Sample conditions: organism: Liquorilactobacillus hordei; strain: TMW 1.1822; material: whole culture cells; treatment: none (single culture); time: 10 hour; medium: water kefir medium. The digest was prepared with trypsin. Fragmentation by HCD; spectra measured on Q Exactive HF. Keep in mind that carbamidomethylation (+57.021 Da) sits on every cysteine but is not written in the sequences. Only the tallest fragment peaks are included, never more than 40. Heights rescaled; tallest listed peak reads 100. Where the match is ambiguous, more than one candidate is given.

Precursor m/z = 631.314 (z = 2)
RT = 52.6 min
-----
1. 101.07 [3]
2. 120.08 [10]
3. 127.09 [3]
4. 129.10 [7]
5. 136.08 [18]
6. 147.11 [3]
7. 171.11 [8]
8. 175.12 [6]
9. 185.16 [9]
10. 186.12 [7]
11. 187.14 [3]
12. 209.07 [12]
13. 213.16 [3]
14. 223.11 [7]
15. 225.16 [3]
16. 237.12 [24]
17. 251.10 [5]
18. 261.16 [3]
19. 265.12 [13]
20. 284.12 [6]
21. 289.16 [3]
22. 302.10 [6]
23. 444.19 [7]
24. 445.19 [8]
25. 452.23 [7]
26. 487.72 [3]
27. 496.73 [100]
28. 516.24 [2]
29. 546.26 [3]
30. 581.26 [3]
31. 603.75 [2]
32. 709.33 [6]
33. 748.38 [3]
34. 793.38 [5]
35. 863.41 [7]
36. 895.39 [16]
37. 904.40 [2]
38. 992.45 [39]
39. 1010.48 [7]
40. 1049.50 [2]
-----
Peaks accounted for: y1 (175.12), y3 (289.16), y4 (452.23), y6 (709.33), y8 (895.39), y9 (992.45), y9++ (496.73), y10++ (546.26), b2 (171.11), y9-H2O++ (487.72), b8-NH3 (793.38), internal PGE (284.12), imm Q (101.07), imm Y (136.08)
Hits: {"LGVPGEQEYGGR": "99%"}
Theoretical neutral mass: 1260.6099 Da
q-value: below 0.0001
Neutral mass: 1260.613 Da